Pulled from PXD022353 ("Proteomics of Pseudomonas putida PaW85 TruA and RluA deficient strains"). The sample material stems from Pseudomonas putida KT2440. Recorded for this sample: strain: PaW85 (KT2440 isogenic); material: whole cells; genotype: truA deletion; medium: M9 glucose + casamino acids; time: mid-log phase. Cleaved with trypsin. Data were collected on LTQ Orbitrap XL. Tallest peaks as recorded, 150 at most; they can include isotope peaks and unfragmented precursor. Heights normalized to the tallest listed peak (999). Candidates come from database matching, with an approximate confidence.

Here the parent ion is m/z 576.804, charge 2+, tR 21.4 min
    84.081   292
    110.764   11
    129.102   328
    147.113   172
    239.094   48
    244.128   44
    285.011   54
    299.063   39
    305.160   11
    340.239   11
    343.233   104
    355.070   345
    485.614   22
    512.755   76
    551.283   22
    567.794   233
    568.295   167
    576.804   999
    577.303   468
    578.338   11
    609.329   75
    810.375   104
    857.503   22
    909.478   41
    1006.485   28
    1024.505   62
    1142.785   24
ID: KDGKDHEPVK, very strong
Molecular formula: C49H81N15O17
Share of listed intensity explained: 84%
Backbone bonds with an ion: 5 of 9
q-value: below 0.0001
Protein: Transport protein (ygdQ, Q88RI3)
Residues the ladder does not order: G3-D5, H6-E7, P8-V9
Marked peaks:
147.113	y1
343.233	y3
609.329	y5
909.478	y8
1024.505	y9
512.755	y9(2+)
244.128	b2
810.375	b7
1006.485	b9
129.102	y1-H2O
567.794	precursor-H2O(2+)
576.804	precursor(2+)
84.081	imm. K-NH3
568.295	precursor-H2O(2+) 13C
577.303	precursor(2+) 13C